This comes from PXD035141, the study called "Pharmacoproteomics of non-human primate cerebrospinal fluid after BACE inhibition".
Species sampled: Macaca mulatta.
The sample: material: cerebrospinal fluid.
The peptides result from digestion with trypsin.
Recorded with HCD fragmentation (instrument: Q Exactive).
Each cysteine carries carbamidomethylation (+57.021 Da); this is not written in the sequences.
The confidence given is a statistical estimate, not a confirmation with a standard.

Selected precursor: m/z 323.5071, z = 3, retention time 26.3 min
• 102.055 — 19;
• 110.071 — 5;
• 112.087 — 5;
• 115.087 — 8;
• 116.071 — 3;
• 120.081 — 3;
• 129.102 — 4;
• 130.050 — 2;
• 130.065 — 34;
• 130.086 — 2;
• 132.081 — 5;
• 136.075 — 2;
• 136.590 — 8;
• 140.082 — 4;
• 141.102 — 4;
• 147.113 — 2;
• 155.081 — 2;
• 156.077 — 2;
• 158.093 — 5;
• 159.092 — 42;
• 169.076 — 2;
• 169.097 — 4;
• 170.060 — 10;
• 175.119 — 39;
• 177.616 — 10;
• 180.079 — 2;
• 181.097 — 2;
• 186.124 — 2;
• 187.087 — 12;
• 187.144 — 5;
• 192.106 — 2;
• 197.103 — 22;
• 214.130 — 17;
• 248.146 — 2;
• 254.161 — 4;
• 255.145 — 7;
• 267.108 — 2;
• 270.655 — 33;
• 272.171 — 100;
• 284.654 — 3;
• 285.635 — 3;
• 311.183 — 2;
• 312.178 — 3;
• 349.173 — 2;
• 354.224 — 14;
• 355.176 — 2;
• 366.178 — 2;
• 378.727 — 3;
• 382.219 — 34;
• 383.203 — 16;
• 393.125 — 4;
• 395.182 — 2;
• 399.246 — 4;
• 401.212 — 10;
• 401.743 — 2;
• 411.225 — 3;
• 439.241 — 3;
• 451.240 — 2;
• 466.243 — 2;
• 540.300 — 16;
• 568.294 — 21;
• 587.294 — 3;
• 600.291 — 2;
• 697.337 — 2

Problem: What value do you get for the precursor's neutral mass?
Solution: Mass (neutral) 967.499 Da, computed as (m/z − 1.00728) × 3.

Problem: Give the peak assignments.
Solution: y1 +R 175.119 | y2 +P 272.171 | y2++ 136.590 | y3 +E 401.212 | y4 +W 587.294 | b2 +GR 214.130 | b3 +P 311.183 | b4 +A 382.219 | b5 +W 568.294 | b5++ 284.654 | b6 +E 697.337 | b6++ 349.173 | y1-NH3 158.093 | y2-H2O 254.161 | y2-NH3 255.145 | y3-H2O 383.203 | y3-H2O++ 192.106 | y4-NH3++ 285.635 | b2-NH3 197.103 | a4 354.224 | a5 540.300 | int(PA-CO) 141.102 | int(PA) 169.097 | int(PAW) 355.176 | immonium E 102.055 | immonium R-NH3 112.087 | immonium W 159.092

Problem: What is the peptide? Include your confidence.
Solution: GRPAWEPR - 99%

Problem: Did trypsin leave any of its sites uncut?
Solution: Missed cleavages: none.

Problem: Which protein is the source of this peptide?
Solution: Chondroitin sulfate proteoglycan 5 (CSPG5, F7BKT3), residues 48 to 55.

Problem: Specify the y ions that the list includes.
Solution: y1, y2, y3 and y4.